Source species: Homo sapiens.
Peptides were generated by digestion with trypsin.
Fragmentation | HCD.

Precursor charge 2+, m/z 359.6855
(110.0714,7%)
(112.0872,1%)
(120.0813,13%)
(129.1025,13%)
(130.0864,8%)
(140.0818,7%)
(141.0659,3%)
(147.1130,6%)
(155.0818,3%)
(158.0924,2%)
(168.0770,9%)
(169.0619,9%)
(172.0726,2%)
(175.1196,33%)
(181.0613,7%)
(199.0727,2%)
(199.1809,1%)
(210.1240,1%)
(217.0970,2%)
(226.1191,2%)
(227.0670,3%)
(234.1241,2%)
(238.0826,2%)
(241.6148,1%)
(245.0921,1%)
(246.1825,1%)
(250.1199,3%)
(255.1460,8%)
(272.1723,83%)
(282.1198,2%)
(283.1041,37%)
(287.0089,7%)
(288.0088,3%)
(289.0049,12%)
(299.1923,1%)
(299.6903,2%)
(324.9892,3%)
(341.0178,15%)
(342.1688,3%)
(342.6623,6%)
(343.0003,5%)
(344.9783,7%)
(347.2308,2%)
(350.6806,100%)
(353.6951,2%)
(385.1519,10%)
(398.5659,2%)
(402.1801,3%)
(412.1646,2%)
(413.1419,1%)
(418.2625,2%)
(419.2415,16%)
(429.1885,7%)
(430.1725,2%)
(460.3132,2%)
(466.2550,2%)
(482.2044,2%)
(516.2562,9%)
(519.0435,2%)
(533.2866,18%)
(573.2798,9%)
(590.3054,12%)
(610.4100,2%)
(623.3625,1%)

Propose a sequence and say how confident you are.
QGNFPR
Posterior probability: 99%
Other possibilities: nothing close

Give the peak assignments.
{"immonium R-NH3": 112.0872, "immonium F": 120.0813, "a2": 158.0924, "b2-H2O": 168.0770, "b2-NH3": 169.0619, "internal-GN": 172.0726, "y1": 175.1196, "y2-NH3": 255.1460, "y2": 272.1723, "b3-H2O": 282.1198, "b3-NH3": 283.1041, "precursor-H2O^2": 350.6806, "y3": 419.2415, "b4-H2O": 429.1885, "b4-NH3": 430.1725, "y4-NH3": 516.2562, "y4": 533.2866, "y5-NH3": 573.2798, "y5": 590.3054}

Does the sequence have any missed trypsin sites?
Zero.

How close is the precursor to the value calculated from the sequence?
Using the theoretical m/z of 359.6852, one obtains an error of +0.9 ppm.

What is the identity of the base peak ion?
The signal at m/z 350.6806 is annotated precursor-H2O^2: the whole peptide after loss of water.